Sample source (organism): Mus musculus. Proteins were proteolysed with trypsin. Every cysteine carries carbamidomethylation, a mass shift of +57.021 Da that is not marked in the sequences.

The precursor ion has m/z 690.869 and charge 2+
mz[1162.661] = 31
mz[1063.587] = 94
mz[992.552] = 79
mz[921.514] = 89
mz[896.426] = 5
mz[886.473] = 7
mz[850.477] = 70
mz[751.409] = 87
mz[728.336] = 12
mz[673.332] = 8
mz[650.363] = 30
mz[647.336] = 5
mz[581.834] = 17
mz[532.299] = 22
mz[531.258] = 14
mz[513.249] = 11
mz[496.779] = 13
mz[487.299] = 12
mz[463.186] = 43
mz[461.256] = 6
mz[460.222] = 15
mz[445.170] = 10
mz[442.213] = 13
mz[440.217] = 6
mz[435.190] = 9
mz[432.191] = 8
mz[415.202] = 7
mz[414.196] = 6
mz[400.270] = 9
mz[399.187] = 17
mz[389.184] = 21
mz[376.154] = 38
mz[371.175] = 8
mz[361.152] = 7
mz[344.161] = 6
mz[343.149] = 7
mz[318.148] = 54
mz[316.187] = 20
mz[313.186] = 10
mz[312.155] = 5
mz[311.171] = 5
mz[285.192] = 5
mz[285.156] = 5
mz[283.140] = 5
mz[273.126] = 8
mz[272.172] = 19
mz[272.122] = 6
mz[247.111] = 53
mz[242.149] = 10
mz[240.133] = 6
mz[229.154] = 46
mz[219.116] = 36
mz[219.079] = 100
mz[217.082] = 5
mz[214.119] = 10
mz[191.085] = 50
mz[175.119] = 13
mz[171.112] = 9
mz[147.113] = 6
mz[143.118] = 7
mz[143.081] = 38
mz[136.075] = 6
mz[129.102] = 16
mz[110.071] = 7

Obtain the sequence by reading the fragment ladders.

With a charge of 2+, the precursor at m/z 690.869 amounts to 1379.723 Da as a neutral molecule.

In the y series, reading runs from the C-terminus and begins at water plus a proton (19.018):
y1 175.119: +156.101 = R
y2 272.172: +97.053 = P
y3 400.270: +128.098 = K
y4 487.299: +87.029 = S
y5 650.363: +163.064 = Y
y6 751.409: +101.046 = T
y7 850.477: +99.068 = V
y8 921.514: +71.037 = A
y9 992.552: +71.038 = A
y10 1063.587: +71.035 = A
y11 1162.661: +99.074 = V
Beyond the last y ion, up to the whole peptide (MH+): 218.07 = tentatively A + M(+15.99), or M + S, order unknown

From a start of one proton (1.007), the b ions read from the N-terminal end:
b2 219.079: +218.072 = tentatively A + M(+15.99), or M + S, order unknown
b3 318.148: +99.069 = V
b4 389.184: +71.036 = A
b5 460.222: +71.038 = A
b6 531.258: +71.036 = A

Combined: (218.072 Da)VAAAVTYSKPR. These steps give only the mass of each gap.

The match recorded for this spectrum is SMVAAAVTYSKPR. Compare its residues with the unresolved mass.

The gap of 218.072 is SM, calculated 218.073.
Calculated mass 1379.723 Da; observed 1379.723 Da.

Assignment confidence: 99%
Peaks accounted for: imm(Y) = 136.075, internal-AA = 143.081, internal-VA-28 = 143.118, internal-VA = 171.112, y1 = 175.119, a2 = 191.085, internal-AAA = 214.119, b2 = 219.079, internal-VAA = 242.149, y2 = 272.172, internal-SKP = 313.186, b3 = 318.148, b4-18 = 371.175, b4 = 389.184, y3 = 400.270, b5-18 = 442.213, b5 = 460.222, y8^2 = 461.256, y4 = 487.299, y9^2 = 496.779, b6-18 = 513.249, b6 = 531.258, y10^2 = 532.299, y11^2 = 581.834, y5 = 650.363, y6 = 751.409, y7 = 850.477, y8 = 921.514, y9 = 992.552, y10 = 1063.587, y11 = 1162.661